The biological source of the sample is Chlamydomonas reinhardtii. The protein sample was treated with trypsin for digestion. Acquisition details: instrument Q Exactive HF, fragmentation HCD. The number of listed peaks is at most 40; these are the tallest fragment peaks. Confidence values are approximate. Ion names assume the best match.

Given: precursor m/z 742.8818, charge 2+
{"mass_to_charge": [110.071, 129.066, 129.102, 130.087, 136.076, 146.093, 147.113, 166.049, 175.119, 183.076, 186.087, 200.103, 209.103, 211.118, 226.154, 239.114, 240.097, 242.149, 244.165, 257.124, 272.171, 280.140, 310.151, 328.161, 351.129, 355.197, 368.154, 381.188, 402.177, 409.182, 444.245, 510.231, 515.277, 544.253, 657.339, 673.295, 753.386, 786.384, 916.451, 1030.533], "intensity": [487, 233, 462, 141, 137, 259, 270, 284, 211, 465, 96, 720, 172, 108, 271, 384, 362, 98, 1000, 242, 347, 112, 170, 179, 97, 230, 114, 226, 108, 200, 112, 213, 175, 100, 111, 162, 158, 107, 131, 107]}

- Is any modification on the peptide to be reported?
  Modifications to report: none.

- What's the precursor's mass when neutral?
  1483.749 Da, which is the difference m/z − 1.00728 multiplied by 2.

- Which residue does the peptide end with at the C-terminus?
  Lysine (K)

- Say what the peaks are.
  147.113 y1, 244.165 y2, 444.245 y4, 515.277 y5, 753.386 y7, 916.451 y8, 200.103 b2, 328.161 b3, 129.102 y1-18, 130.087 y1-17, 226.154 y2-18, 355.197 y3-18, 183.076 b2-17, 310.151 b3-18, 209.103 internal HA, 211.118 internal TH-28, 239.114 internal TH, 242.149 internal QL, 257.124 internal QQ, 280.140 internal HAA, 381.188 internal THAA, 402.177 internal YTH, 409.182 internal HAAE, 110.071 Imm-H, 136.076 Imm-Y

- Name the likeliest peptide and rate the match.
  1) AQQQLYTHAAEPK (confident, 99%)

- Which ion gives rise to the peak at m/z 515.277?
  m/z 515.277 is identified as y5, representing the last 5 residues (AAEPK), charge 1+.

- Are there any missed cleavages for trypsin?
  Missed sites: 0.

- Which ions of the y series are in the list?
  y1, y2, y4, y5, y7 and y8.

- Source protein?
  Flagellar radial spoke protein 3 (RSP3, P12759), residues 6 to 18.